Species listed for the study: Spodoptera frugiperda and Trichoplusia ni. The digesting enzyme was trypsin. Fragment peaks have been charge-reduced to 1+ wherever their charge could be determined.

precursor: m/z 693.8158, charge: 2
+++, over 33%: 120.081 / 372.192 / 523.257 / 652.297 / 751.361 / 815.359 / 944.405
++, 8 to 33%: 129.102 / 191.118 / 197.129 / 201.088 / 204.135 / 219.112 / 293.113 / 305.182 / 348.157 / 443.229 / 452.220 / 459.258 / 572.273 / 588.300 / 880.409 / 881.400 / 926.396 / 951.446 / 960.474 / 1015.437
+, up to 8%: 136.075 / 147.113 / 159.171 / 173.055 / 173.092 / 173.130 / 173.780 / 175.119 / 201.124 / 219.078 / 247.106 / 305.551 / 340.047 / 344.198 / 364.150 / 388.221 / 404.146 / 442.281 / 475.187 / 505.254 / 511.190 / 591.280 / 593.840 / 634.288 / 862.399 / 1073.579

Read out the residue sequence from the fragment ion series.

The precursor sits at m/z 693.8158 with charge 2+, so the neutral mass is 1385.617 Da.

Take water plus a proton (19.018) as the start and read the y series from the C-terminus:
y1 147.113: +128.095 = K
y2 204.135: +57.022 = G
y3 305.182: +101.047 = T
y4 452.220: +147.038 = M(+15.99)
y5 523.257: +71.037 = A
y6 652.297: +129.040 = E
y7 815.359: +163.062 = Y
y8 944.405: +129.046 = E
y9 1015.437: +71.032 = A
Gap from the last y ion to MH+: 371.19 = a gap (residues unknown)

b series | from N-terminus | start H+ (1.007):
b? 372.192: +371.185 = a gap (residues unknown)
b? 443.229: +71.037 = A
b? 572.273: +129.044 = E

Result: [371.185 Da]AEYEAM[Oxidation]TGK, incomplete where a mass is shown.

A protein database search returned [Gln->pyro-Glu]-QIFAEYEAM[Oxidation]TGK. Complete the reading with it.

371.185: [Gln->pyro-Glu]-QIF, 371.185 by calculation
Peptide mass: 1385.617 Da (calculated).

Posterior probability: 99%
Interpreted peaks:
- 120.081: imm. F
- 129.102: y1-H2O
- 136.075: imm. Y
- 147.113: y1
- 173.092: int. AE-CO
- 191.118: int. FA-CO
- 197.129: a2
- 201.088: int. AE
- 204.135: y2
- 219.112: int. FA
- 293.113: int. EY
- 305.182: y3
- 344.198: a3
- 348.157: int. FAE
- 364.150: int. AEY
- 372.192: b3
- 388.221: y4-CH4SO
- 443.229: b4
- 452.220: y4
- 459.258: y5-CH4SO
- 511.190: int. YEAM[Oxidation]
- 523.257: y5
- 572.273: b5
- 588.300: y6-CH4SO
- 634.288: y6-H2O
- 652.297: y6
- 751.361: y7-CH4SO
- 815.359: y7
- 880.409: y8-CH4SO
- 926.396: y8-H2O
- 944.405: y8
- 951.446: y9-CH4SO
- 1015.437: y9